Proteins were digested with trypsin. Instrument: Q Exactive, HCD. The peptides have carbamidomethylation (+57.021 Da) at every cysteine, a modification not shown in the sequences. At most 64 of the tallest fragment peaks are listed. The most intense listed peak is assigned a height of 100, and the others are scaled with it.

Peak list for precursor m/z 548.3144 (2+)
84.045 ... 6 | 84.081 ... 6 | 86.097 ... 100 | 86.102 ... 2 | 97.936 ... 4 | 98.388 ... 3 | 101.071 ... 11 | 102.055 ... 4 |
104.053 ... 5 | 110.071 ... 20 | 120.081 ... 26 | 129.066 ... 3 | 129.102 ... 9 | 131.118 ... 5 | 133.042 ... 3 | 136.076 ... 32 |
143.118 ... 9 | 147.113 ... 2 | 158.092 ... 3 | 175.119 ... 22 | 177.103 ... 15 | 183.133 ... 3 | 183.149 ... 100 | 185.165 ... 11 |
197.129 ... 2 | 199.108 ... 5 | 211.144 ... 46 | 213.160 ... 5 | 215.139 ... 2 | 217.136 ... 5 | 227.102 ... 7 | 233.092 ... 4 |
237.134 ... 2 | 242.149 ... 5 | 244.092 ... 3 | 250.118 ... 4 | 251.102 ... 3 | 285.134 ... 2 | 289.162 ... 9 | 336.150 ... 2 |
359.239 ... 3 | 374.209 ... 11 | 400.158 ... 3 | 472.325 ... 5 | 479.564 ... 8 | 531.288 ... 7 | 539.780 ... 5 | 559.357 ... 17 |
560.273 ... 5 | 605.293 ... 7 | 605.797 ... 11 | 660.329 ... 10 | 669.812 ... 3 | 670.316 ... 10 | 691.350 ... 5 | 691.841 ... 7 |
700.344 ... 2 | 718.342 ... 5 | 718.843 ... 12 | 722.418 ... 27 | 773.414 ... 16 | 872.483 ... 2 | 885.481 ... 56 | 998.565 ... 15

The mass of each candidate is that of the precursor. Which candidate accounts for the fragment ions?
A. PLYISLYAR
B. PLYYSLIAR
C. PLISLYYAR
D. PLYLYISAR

B, which is PLYYSLIAR. Matched ions (b and y): 6 for A, 9 for B, 4 for C and 6 for D.

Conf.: 99%
Identified fragments:
a2	183.149
imm(L/I)	86.097
y7	885.481
b2	211.144
imm(Y)	136.076
y6	722.418
y1	175.119
y5	559.357
y8	998.565
b3	374.209
y4	472.325
internal-YS-H2O	233.092
y3	359.239
internal-YS	251.102
y1-NH3	158.092
Probable second peptide in the scan: AGLQDFHVIEIENR/3 at m/z 547.62, with b2 129.066, b3 242.149, y2 289.162, y4 531.288, y5 660.329, y6 773.414, y7 872.483